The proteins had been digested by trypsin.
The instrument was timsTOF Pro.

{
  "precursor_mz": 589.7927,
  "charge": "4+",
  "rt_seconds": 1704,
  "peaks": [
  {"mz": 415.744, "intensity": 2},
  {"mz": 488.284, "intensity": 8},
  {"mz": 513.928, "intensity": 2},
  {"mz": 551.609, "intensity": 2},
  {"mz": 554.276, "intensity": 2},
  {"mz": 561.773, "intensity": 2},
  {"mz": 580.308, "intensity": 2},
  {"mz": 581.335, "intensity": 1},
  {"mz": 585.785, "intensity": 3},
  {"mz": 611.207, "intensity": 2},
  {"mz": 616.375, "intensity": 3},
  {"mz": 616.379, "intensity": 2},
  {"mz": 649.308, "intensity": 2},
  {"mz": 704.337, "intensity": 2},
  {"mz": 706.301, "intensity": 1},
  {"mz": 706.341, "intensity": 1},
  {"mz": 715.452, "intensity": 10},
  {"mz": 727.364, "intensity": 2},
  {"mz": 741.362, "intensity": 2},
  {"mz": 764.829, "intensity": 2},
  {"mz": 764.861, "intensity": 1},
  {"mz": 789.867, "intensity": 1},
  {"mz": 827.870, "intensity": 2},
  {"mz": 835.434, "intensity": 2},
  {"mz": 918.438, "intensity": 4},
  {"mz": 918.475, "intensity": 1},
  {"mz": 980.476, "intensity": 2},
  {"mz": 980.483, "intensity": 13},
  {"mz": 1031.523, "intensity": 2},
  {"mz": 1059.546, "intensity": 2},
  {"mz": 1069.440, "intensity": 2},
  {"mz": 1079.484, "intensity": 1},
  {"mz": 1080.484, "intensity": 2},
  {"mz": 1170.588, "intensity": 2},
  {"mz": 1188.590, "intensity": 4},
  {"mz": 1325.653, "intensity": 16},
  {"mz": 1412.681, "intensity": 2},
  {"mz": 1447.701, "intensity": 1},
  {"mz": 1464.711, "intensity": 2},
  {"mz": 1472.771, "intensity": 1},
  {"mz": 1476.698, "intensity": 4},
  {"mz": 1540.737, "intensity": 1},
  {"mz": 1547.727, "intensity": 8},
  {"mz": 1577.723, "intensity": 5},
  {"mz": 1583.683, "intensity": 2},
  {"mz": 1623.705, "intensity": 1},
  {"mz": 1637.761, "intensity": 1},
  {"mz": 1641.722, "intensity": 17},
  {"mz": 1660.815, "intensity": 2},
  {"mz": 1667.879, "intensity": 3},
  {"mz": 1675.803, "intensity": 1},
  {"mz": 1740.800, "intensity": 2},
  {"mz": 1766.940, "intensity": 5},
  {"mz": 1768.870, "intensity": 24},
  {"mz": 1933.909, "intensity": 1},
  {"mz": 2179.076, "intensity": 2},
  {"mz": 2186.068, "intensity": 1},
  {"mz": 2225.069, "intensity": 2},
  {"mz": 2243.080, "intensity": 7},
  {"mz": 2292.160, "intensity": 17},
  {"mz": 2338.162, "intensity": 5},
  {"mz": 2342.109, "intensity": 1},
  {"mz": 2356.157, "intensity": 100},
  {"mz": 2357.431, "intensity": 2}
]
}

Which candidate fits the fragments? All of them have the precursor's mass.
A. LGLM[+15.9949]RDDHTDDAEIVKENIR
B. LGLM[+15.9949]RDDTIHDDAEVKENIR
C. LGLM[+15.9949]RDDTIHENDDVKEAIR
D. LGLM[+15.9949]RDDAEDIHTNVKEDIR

Answer: C

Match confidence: 99%
Identified fragments:
488.28: y4
616.38: y5
715.45: y6
415.74: y7++
1059.55: y9
1188.59: y10
1325.65: y11
513.93: y13+++
2186.07: y18
2243.08: y19
918.44: b8
1031.52: b9
649.31: b11++
706.34: b12++
1641.72: b14
1740.80: b15
1170.59: y10-H2O
585.79: y10-H2O++
1637.76: y14-NH3
2179.08: y19-CH4SO
2225.07: y19-H2O
1577.72: b14-CH4SO
1623.71: b14-H2O
2356.16: p